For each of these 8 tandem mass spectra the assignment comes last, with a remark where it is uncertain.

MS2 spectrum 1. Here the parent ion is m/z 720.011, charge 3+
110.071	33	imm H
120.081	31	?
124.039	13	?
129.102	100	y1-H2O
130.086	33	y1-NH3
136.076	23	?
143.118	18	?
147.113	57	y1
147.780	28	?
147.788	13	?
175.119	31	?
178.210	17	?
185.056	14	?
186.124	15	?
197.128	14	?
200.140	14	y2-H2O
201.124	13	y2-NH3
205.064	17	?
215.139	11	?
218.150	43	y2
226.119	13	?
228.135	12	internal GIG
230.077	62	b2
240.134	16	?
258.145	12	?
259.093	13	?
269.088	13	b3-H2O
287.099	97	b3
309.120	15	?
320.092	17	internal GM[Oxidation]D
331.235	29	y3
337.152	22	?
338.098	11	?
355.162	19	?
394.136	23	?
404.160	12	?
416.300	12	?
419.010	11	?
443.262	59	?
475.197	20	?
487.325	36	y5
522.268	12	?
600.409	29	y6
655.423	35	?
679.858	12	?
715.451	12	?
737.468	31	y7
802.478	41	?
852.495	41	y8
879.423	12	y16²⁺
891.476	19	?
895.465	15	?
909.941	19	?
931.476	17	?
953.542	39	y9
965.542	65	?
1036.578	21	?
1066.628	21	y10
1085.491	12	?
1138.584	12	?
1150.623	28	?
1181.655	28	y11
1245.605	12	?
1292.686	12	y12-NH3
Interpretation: DNGIGM[Oxidation]DEQDLTN[Deamidated]HLGVIAK isolated at M+1
Certainty: 0.99
Calculated monoisotopic mass: 2156.0056 Da | Explained intensity: 48% | Backbone bonds with an ion: 13 of 19 | Observed mass: 2157.011 Da (M+1 peak)

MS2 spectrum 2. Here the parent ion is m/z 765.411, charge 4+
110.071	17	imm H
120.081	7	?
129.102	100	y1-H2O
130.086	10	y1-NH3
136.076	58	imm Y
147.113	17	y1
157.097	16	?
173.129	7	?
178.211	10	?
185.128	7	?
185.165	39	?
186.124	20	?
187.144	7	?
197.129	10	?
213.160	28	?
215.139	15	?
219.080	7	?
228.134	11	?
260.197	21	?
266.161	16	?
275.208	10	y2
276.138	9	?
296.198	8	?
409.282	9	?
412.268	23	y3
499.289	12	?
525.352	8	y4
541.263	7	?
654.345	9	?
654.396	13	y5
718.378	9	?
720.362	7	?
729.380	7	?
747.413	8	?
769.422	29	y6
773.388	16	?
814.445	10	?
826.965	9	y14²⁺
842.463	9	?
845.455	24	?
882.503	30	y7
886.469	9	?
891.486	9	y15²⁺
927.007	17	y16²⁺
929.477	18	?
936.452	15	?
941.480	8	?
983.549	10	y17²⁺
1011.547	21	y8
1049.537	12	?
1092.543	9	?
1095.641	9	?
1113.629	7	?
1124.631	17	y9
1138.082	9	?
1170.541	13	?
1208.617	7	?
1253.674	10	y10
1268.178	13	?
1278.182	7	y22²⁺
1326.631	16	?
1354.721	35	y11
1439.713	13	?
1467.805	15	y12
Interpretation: [Acetyl]-IAM[Oxidation]KPLSEYLAEGKITELELDEIHKK isolated at M+2
Certainty: 0.99
Calculated monoisotopic mass: 3055.6151 Da | Explained intensity: 47% | Backbone bonds with an ion: 17 of 25 | Observed mass: 3057.615 Da (M+2 peak)

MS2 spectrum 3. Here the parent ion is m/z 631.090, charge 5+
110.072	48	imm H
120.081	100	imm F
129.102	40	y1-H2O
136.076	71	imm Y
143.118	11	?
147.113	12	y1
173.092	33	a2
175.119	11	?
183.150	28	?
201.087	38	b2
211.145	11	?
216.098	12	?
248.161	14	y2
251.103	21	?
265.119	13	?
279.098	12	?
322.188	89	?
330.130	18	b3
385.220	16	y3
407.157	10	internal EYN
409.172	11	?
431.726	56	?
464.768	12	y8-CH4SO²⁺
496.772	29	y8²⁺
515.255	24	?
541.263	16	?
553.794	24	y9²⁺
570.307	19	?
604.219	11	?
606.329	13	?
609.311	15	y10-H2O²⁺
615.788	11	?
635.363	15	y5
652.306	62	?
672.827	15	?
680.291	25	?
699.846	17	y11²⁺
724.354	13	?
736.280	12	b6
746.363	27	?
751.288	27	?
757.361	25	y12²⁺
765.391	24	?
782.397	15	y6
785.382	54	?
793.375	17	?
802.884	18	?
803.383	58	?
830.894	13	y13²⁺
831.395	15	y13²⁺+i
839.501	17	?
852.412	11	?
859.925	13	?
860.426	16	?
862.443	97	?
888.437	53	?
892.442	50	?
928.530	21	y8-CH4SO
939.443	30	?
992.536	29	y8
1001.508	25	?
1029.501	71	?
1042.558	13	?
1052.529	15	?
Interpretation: AEEYNEFYKNTTFDYENPLM[Oxidation]HIHTK isolated at M+1
Certainty: 0.98
Calculated monoisotopic mass: 3149.4077 Da | Explained intensity: 36% | Backbone bonds with an ion: 13 of 24 | Observed mass: 3150.414 Da (M+1 peak)

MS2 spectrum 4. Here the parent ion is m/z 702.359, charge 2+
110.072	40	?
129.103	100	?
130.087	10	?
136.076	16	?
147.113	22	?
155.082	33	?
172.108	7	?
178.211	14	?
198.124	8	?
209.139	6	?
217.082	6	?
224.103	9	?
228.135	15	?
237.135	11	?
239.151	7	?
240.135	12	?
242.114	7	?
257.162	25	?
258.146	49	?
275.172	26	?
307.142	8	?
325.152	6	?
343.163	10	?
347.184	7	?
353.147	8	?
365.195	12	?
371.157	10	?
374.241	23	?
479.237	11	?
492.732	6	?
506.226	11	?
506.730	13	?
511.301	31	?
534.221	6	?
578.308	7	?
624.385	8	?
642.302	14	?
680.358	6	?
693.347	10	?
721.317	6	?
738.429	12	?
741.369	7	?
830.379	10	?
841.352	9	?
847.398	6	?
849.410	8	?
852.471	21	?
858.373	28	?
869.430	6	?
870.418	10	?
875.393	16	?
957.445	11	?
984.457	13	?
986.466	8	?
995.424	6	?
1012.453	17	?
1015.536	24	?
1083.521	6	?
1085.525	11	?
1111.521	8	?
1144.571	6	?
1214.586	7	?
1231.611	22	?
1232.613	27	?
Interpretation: no reliable match
Observed mass: 1402.703 Da

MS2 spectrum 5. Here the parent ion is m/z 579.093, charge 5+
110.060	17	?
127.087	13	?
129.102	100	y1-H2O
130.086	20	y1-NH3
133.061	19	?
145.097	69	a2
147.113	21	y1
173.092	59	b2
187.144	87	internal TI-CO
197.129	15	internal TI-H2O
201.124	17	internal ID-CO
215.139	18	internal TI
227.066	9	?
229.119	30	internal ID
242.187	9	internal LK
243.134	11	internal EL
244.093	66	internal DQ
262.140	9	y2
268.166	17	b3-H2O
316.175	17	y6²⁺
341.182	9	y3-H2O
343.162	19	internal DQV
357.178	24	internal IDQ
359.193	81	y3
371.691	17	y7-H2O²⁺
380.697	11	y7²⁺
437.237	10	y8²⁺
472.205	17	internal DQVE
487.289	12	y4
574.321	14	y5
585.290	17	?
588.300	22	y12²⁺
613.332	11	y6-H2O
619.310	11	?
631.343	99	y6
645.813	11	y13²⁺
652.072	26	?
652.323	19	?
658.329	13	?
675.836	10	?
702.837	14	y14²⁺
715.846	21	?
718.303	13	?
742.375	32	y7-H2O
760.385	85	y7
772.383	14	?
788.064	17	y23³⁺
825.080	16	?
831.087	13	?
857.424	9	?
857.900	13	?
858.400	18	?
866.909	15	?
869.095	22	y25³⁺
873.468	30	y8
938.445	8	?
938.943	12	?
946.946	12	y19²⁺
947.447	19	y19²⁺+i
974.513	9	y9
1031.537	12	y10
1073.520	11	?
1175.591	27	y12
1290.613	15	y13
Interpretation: ATIDQVELKGTSDKNN[Deamidated]GSGTLEGSKPDK isolated at M+1
Certainty: 0.98
Calculated monoisotopic mass: 2889.4203 Da | Explained intensity: 79% | Backbone bonds with an ion: 17 of 27 | Observed mass: 2890.429 Da (M+1 peak)

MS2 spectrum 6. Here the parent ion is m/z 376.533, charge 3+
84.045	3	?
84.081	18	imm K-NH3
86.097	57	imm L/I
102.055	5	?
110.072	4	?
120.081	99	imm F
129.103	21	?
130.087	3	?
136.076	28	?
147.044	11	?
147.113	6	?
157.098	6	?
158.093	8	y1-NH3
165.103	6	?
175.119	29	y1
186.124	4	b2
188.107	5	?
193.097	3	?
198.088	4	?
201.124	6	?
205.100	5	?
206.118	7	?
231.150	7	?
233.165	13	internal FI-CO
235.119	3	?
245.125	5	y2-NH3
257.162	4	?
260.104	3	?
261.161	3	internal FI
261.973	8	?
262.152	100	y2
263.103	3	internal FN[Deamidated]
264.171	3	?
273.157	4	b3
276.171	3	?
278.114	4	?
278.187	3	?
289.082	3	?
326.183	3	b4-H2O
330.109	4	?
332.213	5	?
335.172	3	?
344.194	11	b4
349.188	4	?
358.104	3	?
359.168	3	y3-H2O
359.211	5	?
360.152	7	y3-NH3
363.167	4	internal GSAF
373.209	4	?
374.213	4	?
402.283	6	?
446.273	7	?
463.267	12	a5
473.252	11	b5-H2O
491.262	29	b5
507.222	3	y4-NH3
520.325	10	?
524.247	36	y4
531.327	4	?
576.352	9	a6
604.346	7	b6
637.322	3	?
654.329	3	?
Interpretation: KGSAFIFN[Deamidated]SR
Certainty: 0.99
Calculated monoisotopic mass: 1126.5771 Da | Explained intensity: 68% | Backbone bonds with an ion: 7 of 9 | Observed mass: 1126.577 Da

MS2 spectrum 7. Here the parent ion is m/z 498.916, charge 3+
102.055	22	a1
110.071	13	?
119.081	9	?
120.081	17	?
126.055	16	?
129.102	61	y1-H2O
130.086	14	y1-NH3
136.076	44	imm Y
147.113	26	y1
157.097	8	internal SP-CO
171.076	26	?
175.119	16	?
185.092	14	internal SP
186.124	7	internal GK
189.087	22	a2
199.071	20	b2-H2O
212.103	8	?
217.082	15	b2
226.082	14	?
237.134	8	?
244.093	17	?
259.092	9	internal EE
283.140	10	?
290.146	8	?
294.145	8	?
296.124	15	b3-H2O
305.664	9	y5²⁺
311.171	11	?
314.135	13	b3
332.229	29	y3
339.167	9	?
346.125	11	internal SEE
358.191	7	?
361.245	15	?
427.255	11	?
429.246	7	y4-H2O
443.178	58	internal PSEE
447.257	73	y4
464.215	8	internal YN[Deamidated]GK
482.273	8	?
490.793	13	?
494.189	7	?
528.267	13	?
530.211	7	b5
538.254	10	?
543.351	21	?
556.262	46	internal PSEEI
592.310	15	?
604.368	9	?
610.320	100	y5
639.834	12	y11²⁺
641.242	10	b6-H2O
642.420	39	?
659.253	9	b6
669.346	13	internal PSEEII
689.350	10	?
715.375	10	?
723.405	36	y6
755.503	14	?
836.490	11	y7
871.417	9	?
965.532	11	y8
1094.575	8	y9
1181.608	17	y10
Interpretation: ESPSEEIIYN[Deamidated]GKK
Certainty: 0.99
Calculated monoisotopic mass: 1493.7250 Da | Explained intensity: 66% | Backbone bonds with an ion: 10 of 12 | Observed mass: 1493.726 Da

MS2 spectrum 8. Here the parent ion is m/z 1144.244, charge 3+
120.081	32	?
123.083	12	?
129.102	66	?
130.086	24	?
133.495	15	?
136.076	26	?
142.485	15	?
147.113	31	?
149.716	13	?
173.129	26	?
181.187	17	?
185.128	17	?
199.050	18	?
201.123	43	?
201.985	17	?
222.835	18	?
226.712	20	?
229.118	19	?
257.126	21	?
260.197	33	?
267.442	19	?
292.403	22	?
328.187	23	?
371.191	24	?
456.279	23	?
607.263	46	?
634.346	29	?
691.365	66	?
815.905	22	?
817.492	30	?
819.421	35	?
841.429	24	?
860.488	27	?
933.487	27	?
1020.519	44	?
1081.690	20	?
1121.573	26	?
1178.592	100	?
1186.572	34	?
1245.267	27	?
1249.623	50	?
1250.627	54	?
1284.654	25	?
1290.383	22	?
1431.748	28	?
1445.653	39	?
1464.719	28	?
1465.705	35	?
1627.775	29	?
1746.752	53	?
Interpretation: unassigned
Observed mass: 3429.710 Da

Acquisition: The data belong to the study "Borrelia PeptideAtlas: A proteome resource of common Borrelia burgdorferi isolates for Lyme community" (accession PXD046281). The origin of the sample is Borreliella burgdorferi.